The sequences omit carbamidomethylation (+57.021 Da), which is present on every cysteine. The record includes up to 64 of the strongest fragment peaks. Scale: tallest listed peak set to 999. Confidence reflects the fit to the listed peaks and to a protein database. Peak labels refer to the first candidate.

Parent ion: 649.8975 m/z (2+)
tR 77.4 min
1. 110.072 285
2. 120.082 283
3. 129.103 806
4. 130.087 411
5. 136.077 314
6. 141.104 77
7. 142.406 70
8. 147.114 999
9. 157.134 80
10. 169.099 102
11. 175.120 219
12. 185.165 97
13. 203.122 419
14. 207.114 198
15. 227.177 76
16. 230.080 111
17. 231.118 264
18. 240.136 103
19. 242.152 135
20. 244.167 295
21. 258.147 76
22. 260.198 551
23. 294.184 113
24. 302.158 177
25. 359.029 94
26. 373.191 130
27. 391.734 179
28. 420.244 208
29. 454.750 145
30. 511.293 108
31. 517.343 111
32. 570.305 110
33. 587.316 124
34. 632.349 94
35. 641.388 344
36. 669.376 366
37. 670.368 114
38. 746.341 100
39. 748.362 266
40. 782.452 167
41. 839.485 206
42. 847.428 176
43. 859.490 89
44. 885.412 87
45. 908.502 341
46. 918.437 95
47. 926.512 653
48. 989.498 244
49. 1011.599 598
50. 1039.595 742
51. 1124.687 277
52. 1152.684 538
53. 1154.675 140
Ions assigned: y1+ = 147.114 | y2+ = 260.198 | y5+ = 517.343 | b5+ = 570.305 | b6+ = 669.376 | b7+ = 782.452 | b7++ = 391.734 | b8+ = 839.485 | b8++ = 420.244 | b9+ = 926.512 | b10+ = 1039.595 | b11+ = 1152.684 | y1-H2O+ = 129.103 | y1-NH3+ = 130.087 | y11-H2O+ = 1124.687 | b9-H2O+ = 908.502 | b9-H2O++ = 454.750 | b10-H2O++ = 511.293 | a10+ = 1011.599 | precursor-NH3++ = 641.388 | int(IL) = 227.177 | int(LGS-H2O) = 240.136 | int(LGS) = 258.147
Proposed peptide: RTSPQVLGSILK - high
Elemental formula: C57H103N17O17
Calculated mass: 1297.7718 Da
Mass error: +6.7 ppm
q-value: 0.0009
Protein: FMR1-interacting protein NUFIP2 (NUFIP2, Q7Z417)
Neutral mass: 1297.780 Da
Residues the ladder does not order: R1-Q5

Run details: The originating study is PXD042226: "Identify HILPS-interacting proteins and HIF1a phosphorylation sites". The sample was taken from Homo sapiens. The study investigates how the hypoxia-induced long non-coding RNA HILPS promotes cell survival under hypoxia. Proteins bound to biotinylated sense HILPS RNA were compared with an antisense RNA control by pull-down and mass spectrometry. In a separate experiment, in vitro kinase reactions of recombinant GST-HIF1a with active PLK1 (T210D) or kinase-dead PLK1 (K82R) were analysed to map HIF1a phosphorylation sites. The sample: material: RNA pull-down eluate; treatment: bait: biotinylated sense HILPS RNA. Digestion protease: trypsin. Fragmentation by HCD; spectra measured on Q Exactive.